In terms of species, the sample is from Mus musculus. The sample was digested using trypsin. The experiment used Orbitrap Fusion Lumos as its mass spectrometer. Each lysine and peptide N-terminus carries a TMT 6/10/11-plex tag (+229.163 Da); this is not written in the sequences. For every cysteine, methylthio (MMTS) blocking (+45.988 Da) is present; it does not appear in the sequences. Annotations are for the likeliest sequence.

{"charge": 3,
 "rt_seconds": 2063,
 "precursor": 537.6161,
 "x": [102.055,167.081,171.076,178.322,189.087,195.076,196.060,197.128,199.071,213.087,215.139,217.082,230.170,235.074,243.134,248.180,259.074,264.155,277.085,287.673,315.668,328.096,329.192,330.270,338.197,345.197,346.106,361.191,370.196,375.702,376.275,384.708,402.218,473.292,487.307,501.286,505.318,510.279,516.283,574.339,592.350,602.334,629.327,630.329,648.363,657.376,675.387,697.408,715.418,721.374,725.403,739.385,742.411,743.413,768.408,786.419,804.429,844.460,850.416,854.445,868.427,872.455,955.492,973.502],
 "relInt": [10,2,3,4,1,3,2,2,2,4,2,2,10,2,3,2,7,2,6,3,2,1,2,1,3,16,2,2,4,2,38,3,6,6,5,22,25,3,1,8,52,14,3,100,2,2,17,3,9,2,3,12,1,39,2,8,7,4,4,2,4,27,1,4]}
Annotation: 376.275 y1 +K | 505.318 y2 +E | 592.350 y3 +S | 739.385 y4 +M[+15.9949] | 370.196 y4 2+ | 868.427 y5 +E | 345.197 b1 +N[+0.9840] | 402.218 b2 +G | 501.286 b3 +V | 630.329 b4 +E | 743.413 b5 +I | 872.455 b6 +E | 487.307 y2-H2O | 574.339 y3-H2O | 287.673 y3-H2O 2+ | 675.387 y4-CH4SO | 721.374 y4-H2O | 338.197 y4-CH4SO 2+ | 361.191 y4-H2O 2+ | 804.429 y5-CH4SO | 850.416 y5-H2O | 725.403 b5-H2O | 854.445 b6-H2O | 955.492 b7-CH4SO | 473.292 a3 | 602.334 a4 | 715.418 a5 | 844.460 a6 | 516.283 precursor-CH4SO 3+ | 189.087 internal SE-CO | 199.071 internal SE-H2O | 215.139 internal EI-CO | 217.082 internal SE | 235.074 internal M[+15.9949]S | 243.134 internal EI | 259.074 internal EM[+15.9949]-H2O | 277.085 internal EM[+15.9949] | 102.055 imm(E) | 230.170 whole tag
Proposed peptide: N[+0.9840]GVEIEM[+15.9949]SEK
Estimated confidence: confident
Formula: C62[13C]8H117N13[15N]2O25S
Calculated mass: 1609.8275 Da
Error: -0.6 ppm
Cleavages seen: 9 of 9
Protein: Titin (Ttn, A2ASS6)
Residues: 2923-2932
Order not shown by the fragments: none